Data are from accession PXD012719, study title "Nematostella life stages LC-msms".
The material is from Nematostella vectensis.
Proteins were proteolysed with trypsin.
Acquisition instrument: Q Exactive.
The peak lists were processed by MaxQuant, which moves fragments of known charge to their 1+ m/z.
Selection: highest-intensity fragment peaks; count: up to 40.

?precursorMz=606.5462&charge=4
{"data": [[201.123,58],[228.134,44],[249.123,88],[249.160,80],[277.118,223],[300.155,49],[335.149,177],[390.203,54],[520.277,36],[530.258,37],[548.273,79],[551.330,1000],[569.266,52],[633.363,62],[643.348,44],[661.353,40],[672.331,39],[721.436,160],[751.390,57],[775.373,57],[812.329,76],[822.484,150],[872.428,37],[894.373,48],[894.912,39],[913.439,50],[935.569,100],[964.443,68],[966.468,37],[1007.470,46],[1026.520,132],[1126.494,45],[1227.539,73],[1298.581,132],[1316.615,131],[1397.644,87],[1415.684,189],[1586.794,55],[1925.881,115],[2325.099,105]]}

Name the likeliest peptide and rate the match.
VGELVHDYLVATGEKNTFDC(cam)R, 99%

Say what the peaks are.
335.15 -> y2 +C(cam)R; 812.33 -> y6; 1126.49 -> y9 +GEK; 1227.54 -> y10 +T; 1298.58 -> y11 +A; 1397.64 -> y12 +V; 894.91 -> y15^2 +DYL; 1925.88 -> y16 +H; 775.37 -> y20^3; 913.44 -> b8; 1026.52 -> b9 +L; 300.16 -> int. GEL

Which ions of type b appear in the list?
b8 and b9.

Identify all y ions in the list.
y2, y6, y9, y10, y11, y12, y15, y16 and y20.

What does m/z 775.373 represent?
m/z 775.373 = y20^3; the last 20 residues (GELVHDYLVATGEKNTFDCR), charge 3+.